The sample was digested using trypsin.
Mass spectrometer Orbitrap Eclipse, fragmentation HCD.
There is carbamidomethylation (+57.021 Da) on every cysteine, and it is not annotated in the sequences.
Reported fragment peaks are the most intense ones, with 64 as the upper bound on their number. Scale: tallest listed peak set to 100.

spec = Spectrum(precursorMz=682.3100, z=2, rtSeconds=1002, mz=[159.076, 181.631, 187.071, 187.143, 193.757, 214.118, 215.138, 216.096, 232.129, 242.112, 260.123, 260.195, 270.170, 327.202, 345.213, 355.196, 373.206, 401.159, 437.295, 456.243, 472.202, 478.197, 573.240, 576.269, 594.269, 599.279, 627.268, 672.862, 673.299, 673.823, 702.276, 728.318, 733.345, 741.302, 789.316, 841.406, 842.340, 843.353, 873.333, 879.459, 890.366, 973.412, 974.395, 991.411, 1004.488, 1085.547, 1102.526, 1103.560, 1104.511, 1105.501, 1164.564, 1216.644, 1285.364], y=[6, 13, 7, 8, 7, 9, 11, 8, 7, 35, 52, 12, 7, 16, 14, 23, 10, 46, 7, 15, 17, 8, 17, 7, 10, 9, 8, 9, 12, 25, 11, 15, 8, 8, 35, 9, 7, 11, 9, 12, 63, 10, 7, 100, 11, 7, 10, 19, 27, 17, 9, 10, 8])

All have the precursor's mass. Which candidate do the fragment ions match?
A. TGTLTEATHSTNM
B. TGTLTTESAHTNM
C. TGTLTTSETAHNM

Answer: C

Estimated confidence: 0.99
Annotated peaks: 159.08 -> b(2), 187.14 -> internal TL-CO, 215.14 -> internal TL, 232.13 -> a(3), 242.11 -> b(3)-H2O, 260.12 -> b(3), 345.21 -> a(4), 355.20 -> b(4)-H2O, 373.21 -> b(4), 401.16 -> y(3), 456.24 -> b(5)-H2O, 472.20 -> y(4), 573.24 -> y(5), 594.27 -> y(11)-H2O++, 599.28 -> b(12)-NH3++, 673.30 -> precursor-H2O++, 702.28 -> y(6), 789.32 -> y(7), 873.33 -> y(8)-NH3, 890.37 -> y(8), 973.41 -> y(9)-H2O, 974.40 -> y(9)-NH3, 991.41 -> y(9)